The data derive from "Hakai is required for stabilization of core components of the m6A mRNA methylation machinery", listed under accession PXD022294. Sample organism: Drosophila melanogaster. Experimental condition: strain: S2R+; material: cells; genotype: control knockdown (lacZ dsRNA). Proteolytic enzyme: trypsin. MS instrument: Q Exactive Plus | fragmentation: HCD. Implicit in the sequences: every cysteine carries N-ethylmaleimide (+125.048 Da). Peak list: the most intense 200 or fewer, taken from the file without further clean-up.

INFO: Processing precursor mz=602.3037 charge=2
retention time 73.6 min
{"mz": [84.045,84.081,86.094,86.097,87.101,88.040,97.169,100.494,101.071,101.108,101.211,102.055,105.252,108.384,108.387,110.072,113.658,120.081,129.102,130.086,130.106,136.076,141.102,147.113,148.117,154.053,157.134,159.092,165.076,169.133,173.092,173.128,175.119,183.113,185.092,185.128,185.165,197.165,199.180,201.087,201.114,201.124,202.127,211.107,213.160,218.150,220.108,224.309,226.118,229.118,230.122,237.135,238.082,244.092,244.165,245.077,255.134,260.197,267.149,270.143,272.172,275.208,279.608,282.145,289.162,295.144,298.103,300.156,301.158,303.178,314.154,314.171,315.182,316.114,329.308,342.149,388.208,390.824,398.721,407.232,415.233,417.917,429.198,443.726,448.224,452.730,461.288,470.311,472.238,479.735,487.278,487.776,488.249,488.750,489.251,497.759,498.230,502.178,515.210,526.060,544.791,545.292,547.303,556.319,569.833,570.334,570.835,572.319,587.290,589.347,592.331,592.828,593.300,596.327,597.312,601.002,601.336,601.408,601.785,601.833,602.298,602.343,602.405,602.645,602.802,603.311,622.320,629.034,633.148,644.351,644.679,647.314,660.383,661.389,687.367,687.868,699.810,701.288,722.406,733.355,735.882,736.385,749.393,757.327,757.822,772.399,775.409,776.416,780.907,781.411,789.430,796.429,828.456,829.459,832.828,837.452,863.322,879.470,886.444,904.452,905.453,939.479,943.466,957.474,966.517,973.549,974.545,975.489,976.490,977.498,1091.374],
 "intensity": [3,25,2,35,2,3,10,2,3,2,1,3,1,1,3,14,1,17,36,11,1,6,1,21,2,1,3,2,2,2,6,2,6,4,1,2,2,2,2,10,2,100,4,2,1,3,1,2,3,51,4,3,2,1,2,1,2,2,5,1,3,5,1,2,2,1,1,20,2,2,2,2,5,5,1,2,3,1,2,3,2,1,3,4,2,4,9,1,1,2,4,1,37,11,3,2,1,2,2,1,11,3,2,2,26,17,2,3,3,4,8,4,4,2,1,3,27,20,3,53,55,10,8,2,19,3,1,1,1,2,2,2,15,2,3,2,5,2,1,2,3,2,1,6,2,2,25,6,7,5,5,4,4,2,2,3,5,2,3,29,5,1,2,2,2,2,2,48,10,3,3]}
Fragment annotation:
y1 +K 147.113
y2 +K 275.208
y3 +W 461.288
y4 +Q 589.347
y5 +A 660.383
y6 +D 775.409
y6^2+ 388.208
y7 +E 904.452
y7^2+ 452.730
y8 +A 975.489
y8^2+ 488.249
y9^2+ +L 544.791
b2 +DL 229.118
b3 +A 300.156
b4 +E 429.198
y1-H2O 129.102
y1-NH3 130.086
y4-NH3 572.319
y7-H2O 886.444
y7-H2O^2+ 443.726
y8-H2O 957.474
y8-NH3^2+ 479.735
b2-H2O 211.107
b3-H2O 282.145
a1 88.040
a2 201.124
p-H2O^2+ 593.300
int(LA-CO) 157.134
int(AE-CO) 173.092
int(LA) 185.128
int(AE) 201.087
int(ED) 245.077
int(AED-H2O) 298.103
int(LAE) 314.171
int(WK) 315.182
int(AED) 316.114
immonium E-H2O 84.045
immonium K-NH3 84.081
immonium L/I 86.097
immonium Q 101.071
immonium K 101.108
immonium E 102.055
immonium W 159.092
immonium L/I 13C 87.101
y1-H2O 13C 130.106
y1 13C 148.117
a2 13C 202.127
b2 13C 230.122
b3 13C 301.158
y8^2+ 13C 488.750
y8^2+ 13C2 489.251
y9^2+ 13C 545.292
y5 13C 661.389
y6 13C 776.416
y7 13C 905.453
y8 13C 976.490
y8 13C2 977.498
Top candidate: DLAEDAQWKK (prob. 0.99)
Modified residues: none; Elemental formula: C53H82N14O18; Calculated monoisotopic mass: 1202.5932 Da; Error: -0.3 ppm; Intensity explained: 54%; From protein: Filamin-A (cher, Q9VEN1); Organism: Drosophila melanogaster; Measured neutral mass: 1202.593 Da; Residues whose order the peaks leave open: none